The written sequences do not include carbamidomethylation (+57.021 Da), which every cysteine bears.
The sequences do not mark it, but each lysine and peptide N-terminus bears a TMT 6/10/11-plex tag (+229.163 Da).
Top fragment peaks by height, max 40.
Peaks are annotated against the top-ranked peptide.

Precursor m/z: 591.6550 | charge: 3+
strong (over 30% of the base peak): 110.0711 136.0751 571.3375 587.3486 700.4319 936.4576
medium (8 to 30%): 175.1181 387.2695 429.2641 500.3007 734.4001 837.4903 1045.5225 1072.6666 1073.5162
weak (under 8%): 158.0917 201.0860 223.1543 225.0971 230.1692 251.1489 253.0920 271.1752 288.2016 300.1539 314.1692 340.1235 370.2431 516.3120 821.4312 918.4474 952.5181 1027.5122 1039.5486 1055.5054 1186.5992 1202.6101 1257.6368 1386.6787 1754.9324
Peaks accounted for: 110.07 Imm-H, 136.08 Imm-Y, 158.09 y1-NH3, 175.12 y1, 201.09 int AE, 223.15 int HL-CO, 225.10 int DH-CO, 230.17 intact tag, 251.15 int HL, 253.09 int DH, 271.18 y2-NH3, 288.20 y2, 300.15 int AEV, 314.17 int LAE, 340.12 int SDH, 370.24 y3-NH3, 387.27 y3, 429.26 b2, 500.30 b3, 516.31 y4, 571.34 b4, 587.35 y5, 700.43 y6, 734.40 b5, 821.43 b6, 837.49 y7, 918.45 b7-H2O, 936.46 b7, 952.52 y8, 1039.55 y9, 1045.52 a8, 1055.51 b8-H2O, 1073.52 b8, 1186.60 b9, 1202.61 y10, 1257.64 b10, 1386.68 b11
Candidates:
- QAAAYSDHLAEVLR (99%)
Molecular formula: C75[13C]4H126N21[15N]O24
Theoretical neutral mass: 1771.9420 Da
Error: +0.7 ppm
Explained intensity: 97%
Bond coverage: 12 of 13
From protein: MICOS complex subunit MIC60 (NEMVEDRAFT_v1g50774, A7SYX7)
Protein positions: 281-294
Precursor neutral mass: 1771.943 Da

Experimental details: Sample from Nematostella vectensis. Sample conditions: material: decellularized mesoglea (extracellular matrix). Digest: trypsin. Acquisition instrument: Q Exactive.